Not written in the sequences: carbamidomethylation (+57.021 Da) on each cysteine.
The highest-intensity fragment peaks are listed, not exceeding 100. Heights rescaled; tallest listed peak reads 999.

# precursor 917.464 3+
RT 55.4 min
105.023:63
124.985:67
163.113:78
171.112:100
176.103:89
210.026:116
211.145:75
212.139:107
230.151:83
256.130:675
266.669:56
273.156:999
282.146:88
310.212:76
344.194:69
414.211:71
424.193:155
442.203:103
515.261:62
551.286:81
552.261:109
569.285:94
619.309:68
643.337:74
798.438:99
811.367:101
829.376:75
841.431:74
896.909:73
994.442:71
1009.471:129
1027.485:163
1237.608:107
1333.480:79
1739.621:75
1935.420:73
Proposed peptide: GGGGGGVGAATSPTPIVISMQNPTPTTAPR[+0.9840]
Assignment confidence: possible, 40%
Lower-ranked matches: -
Ions assigned:
ion	m/z
y(2)	273.156
y(2)-NH3	256.130
b(14)	1027.485
b(7)-H2O	424.193
b(14)-H2O	1009.471
b(9)-H2O	552.261
b(16)	1237.608
b(7)	442.203
b(12)-H2O	811.367
y(1)	176.103
internal PIV	310.212
internal PI	211.145
b(12)	829.376
y(6)	643.337
y(8)	841.431
y(3)	344.194

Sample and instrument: Enzyme used for proteolysis: trypsin. Recorded with HCD fragmentation (instrument: Q Exactive).